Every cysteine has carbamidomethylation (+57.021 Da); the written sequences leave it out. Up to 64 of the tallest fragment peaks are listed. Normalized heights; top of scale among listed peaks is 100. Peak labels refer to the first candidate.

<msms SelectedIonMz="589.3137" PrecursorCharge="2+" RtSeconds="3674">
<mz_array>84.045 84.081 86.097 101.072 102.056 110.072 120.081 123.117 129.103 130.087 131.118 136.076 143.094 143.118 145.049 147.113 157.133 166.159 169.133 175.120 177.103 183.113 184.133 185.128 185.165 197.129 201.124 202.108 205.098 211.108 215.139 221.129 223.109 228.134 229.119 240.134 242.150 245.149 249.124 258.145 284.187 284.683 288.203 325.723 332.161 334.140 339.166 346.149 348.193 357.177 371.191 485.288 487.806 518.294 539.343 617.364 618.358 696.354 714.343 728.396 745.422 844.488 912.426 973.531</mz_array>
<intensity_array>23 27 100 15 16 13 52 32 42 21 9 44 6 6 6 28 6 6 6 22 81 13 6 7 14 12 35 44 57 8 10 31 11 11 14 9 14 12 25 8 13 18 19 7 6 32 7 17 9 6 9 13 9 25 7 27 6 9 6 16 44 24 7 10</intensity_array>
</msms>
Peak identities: Imm-E-H2O at 84.05, Imm-L/I at 86.10, Imm-Q at 101.07, Imm-E at 102.06, Imm-F at 120.08, y1 at 175.12, a2 at 177.10, VT-H2O internal at 183.11, VT internal at 201.12, b2 at 205.10, EV-H2O internal at 211.11, VQ internal at 228.13, EV internal at 229.12, y2 at 288.20, b3 at 334.14, EVQ-H2O internal at 339.17, EVQ internal at 357.18, y4 at 518.29, y5 at 617.36, y6-NH3 at 728.40, y6 at 745.42, y7 at 844.49, y8 at 973.53
Assignment: GFEVQVTELR
Reliability: confident, 99%
Modified residues: none | Molecular formula: C52H84N14O17 | Calculated monoisotopic mass: 1176.6139 Da | Error: -0.9 ppm | Share of listed intensity explained: 53% | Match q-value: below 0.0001 | Source protein: Keratin, type I cytoskeletal 20 (Krt20, Q9D312) | Location: 288-297 | Residues the ladder does not order: G1-F2, T7-E8

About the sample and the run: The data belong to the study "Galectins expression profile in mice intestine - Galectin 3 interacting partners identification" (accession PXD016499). This one is from Mus musculus. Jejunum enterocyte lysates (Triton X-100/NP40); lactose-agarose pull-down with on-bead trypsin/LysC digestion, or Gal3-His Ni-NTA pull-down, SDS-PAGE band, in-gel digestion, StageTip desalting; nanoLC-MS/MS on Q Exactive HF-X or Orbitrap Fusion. Enzymatic digestion was performed using trypsin. Fragmentation type: HCD.